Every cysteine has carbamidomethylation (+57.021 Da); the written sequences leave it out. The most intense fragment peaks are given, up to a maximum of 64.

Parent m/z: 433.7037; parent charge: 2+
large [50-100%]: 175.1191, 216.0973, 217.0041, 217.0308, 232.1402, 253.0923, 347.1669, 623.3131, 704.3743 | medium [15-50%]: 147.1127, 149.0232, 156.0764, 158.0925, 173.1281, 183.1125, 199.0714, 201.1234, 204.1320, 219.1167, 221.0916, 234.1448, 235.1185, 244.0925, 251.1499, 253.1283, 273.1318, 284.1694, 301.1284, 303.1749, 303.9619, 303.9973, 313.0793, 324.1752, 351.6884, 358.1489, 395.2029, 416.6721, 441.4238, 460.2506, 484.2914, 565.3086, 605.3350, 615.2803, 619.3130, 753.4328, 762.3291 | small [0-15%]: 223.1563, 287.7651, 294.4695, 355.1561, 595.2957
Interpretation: NEYLDGR (99%)
Modified residues: none | Chemical formula: C36H55N11O14 | Monoisotopic mass: 865.3930 Da | Mass error: -0.2 ppm | Intensity explained: 28% | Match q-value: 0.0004 | From protein: Plasminogen (PLG, P06868) | Position in protein: 734-740 | Species: Bos taurus
Assigned peaks:
m/z 623.3131: y5
m/z 232.1402: y2
m/z 216.0973: a2
m/z 175.1191: y1
m/z 347.1669: y3
m/z 460.2506: y4
m/z 244.0925: b2
m/z 158.0925: y1-NH3

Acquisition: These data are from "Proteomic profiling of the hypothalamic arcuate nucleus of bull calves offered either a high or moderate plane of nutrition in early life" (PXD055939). Material from Bos taurus was analysed. Recorded for this sample: material: hypothalamic arcuate nucleus. The digestion used trypsin. Acquisition details: instrument Q Exactive HF, fragmentation HCD.